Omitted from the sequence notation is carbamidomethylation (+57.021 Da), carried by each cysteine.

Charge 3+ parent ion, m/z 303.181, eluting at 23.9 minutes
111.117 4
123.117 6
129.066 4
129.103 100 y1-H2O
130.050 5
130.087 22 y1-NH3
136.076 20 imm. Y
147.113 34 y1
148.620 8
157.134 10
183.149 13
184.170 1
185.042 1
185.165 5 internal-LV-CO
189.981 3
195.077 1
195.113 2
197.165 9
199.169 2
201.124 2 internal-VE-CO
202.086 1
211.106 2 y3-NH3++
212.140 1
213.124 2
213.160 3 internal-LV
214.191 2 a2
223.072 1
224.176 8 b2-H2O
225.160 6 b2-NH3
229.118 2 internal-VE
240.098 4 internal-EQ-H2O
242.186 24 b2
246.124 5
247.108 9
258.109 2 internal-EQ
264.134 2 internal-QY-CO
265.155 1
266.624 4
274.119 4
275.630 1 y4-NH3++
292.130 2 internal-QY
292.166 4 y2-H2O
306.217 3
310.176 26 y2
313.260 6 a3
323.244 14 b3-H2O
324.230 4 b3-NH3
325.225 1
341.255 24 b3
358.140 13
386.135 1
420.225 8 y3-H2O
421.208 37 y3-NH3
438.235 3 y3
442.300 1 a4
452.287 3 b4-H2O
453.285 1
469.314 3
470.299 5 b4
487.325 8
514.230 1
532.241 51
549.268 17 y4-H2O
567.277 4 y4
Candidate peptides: {"KLVEQYK": "99%"}
Modified residues: none
Formula: C42H70N10O12
Theoretical neutral mass: 906.5175 Da
Matched intensity: 69%
Protein match: 2-hydroxyacyl-CoA lyase 1 (HACL1, Q9UJ83)
Taxon: Homo sapiens
Observed mass: 906.521 Da

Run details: The sample is from Homo sapiens. Proteins were cut into peptides with trypsin. Fragmentation used: HCD.